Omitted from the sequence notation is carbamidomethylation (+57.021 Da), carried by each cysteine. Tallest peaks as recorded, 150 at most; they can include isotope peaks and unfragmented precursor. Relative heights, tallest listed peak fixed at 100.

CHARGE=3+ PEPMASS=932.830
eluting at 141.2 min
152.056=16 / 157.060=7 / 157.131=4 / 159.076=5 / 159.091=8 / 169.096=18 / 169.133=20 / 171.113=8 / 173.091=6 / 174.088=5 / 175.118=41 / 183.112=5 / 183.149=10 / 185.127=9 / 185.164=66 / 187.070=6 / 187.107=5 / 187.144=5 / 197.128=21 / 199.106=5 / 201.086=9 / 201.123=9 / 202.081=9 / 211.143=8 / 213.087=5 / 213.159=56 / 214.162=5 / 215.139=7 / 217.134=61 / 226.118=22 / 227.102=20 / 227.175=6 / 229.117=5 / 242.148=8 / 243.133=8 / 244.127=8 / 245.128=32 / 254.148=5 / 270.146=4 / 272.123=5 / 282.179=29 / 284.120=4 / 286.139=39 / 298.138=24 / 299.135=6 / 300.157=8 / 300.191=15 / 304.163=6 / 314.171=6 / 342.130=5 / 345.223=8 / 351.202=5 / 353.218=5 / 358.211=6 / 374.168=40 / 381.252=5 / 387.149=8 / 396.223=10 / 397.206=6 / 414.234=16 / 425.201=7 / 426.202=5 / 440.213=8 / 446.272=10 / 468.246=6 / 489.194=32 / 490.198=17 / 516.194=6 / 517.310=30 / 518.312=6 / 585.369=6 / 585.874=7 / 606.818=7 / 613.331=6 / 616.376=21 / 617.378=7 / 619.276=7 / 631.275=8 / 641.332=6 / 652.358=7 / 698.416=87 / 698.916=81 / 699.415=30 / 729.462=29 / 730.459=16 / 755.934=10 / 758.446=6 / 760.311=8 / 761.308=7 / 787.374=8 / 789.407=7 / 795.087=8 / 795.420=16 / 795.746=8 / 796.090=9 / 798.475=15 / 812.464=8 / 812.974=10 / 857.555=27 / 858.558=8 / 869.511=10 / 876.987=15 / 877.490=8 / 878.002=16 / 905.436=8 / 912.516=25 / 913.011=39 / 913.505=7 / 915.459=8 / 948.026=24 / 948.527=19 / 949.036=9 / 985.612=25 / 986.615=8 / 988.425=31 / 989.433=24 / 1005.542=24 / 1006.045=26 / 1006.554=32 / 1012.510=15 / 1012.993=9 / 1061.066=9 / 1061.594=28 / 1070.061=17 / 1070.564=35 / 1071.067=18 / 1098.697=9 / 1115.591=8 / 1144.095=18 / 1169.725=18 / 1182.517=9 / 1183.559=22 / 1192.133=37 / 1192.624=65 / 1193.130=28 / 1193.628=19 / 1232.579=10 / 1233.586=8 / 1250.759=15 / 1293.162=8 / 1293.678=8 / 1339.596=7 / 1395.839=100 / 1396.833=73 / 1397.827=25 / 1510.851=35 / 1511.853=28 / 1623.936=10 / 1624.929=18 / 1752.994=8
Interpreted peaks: 175.118 is y1 +R, 345.223 is y3 +AV, 446.272 is y4 +T, 517.310 is y5 +A, 616.376 is y6 +V, 729.462 is y7 +L, 857.555 is y8 +K, 985.612 is y9 +Q, 1098.697 is y10 +L, 1169.725 is y11 +A, 585.369 is y11²⁺, 1395.839 is y13 +PE, 698.416 is y13²⁺, 1510.851 is y14 +D, 755.934 is y14²⁺, 1623.936 is y15 +L, 812.464 is y15²⁺, 1752.994 is y16 +E, 876.987 is y16²⁺, 912.516 is y17²⁺ +A, 948.026 is y18²⁺ +A, 1005.542 is y19²⁺ +D, 1070.061 is y20²⁺ +E, 1192.133 is y22²⁺ +PF, 213.159 is b2 +LV, 300.191 is b3 +S, 414.234 is b4 +N, 1061.066 is y20-H2O²⁺, 282.179 is b3-H2O, 396.223 is b4-H2O, 397.206 is b4-NH3, 641.332 is b6-NH3, 185.164 is a2, 159.076 is int. DA-CO, 169.096 is int. VS-H2O, 173.091 is int. AT, 174.088 is int. SN-CO, 185.127 is int. AL, 187.070 is int. DA, 187.107 is int. VS, 199.106 is int. PE-CO, 201.086 is int. AE, 201.123 is int. LD-CO, 202.081 is int. SN, 213.087 is int. DP, 215.139 is int. EL-CO, 217.134 is int. PF-CO, 226.118 is int. ATA-H2O, 227.102 is int. PE, 229.117 is int. LD, 242.148 is int. LQ, 243.133 is int. EL, 244.127 is int. ATA, 245.128 is int. PF, 272.123 is int. AAE, 298.138 is int. PEA, 299.135 is int. SNP, 314.171 is int. AEL, 342.130 is int. DPE, 374.168 is int. PFE, 387.149 is int. EDAA, 489.194 is int. PFED, 214.162 is b2 M+1, 490.198 is int. PFED M+1, 518.312 is y5 M+1, 585.874 is y11²⁺ M+1, 617.378 is y6 M+1, 698.916 is y13²⁺ M+1, 699.415 is y13²⁺ M+2, 730.459 is y7 M+1, 858.558 is y8 M+1, 877.490 is y16²⁺ M+1, 913.011 is y17²⁺ M+1, 913.505 is y17²⁺ M+2, 948.527 is y18²⁺ M+1, 949.036 is y18²⁺ M+2, 986.615 is y9 M+1, 1006.045 is y19²⁺ M+1, 1006.554 is y19²⁺ M+2, 1070.564 is y20²⁺ M+1, 1071.067 is y20²⁺ M+2, 1396.833 is y13 M+1, 1397.827 is y13 M+2
Candidate: LVSNPFEDAAELDPEALQKLVATAVR
Probability correct: 99%
Could also be: none
Modified residues: none
Share of listed intensity explained: 68%
Bond coverage: 21 of 25
Protein match: Vitamin B12-dependent ribonucleotide reductase (SPO3194, Q5LNK9)
Neutral mass: 2795.468 Da
Residues the ladder does not order: L1-V2, P5-F6, P14-E15, A24-V25
Looks chimeric with: VADLPQNSVTSFDLRPAPAQLAEIAQQLGLDGLRK (4+), giving 171.113 is b2, 286.139 is b3, 758.446 is y7, 1511.853 is y14, 1624.929 is y15

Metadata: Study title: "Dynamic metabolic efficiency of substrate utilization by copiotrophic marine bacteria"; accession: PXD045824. Species listed for the study: Alteromonas macleodii and Ruegeria pomeroyi DSS-3. Sample details: strain: DSS-3; material: cells; medium: glucose + acetate. For digestion, trypsin was used. Run on Orbitrap Fusion.